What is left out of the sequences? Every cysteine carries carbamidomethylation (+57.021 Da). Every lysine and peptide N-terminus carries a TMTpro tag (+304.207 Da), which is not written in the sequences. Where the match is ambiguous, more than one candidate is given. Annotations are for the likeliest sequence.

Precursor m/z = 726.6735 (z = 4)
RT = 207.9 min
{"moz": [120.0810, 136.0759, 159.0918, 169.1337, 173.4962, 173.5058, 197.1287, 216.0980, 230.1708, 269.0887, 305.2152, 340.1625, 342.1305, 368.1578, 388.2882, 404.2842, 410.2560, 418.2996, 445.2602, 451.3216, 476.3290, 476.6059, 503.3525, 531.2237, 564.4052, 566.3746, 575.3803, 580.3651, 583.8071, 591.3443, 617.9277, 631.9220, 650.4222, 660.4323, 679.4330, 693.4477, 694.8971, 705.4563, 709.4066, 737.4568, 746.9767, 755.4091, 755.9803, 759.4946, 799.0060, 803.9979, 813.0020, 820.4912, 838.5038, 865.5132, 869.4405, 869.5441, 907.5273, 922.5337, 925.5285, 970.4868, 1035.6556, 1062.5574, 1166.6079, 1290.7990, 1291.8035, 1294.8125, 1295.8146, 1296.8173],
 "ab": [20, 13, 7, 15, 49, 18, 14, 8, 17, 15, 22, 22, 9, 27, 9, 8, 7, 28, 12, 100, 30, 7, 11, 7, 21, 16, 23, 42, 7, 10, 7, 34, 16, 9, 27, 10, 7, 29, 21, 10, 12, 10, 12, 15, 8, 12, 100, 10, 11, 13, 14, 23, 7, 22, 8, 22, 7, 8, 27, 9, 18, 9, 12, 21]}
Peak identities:
- 451.3216: y1 +K
- 580.3651: y2 +E
- 709.4066: y3 +E
- 869.4405: y4 +C
- 970.4868: y5 +T
- 1166.6079: y7 +PV
- 583.8071: y7(2+)
- 418.2996: b1 +L
- 476.3290: b3(2+) +TK
- 575.3803: b5(2+) +PT
- 631.9220: b6(2+) +L
- 705.4563: b7(2+) +F
- 755.9803: b8(2+) +T
- 813.0020: b9(2+) +N
- 869.5441: b10(2+) +I
- 566.3746: b5-H2O(2+)
- 746.9767: b8-H2O(2+)
- 803.9979: b9-H2O(2+)
- 169.1337: internal PV-CO
- 197.1287: internal PV
- 216.0980: internal TN
- 120.0810: immonium F
- 305.2152: cleaved tag
Ranked matches:
1. LTKPTLFTNIPVTCEEK [confident, 99%]
Mods: only the fixed ones; Calculated mass: 2902.6660 Da; Mass error: -0.4 ppm; Share of listed intensity explained: 54%; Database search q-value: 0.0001; Observed mass: 2902.665 Da; Order taken from the database: T2-K3, P4-T5, P11-V12

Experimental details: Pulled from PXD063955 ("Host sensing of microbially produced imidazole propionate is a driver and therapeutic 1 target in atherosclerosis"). The specimen is from Mus musculus. The digestion used trypsin. Fragment spectra were generated by HCD and measured on Orbitrap Fusion.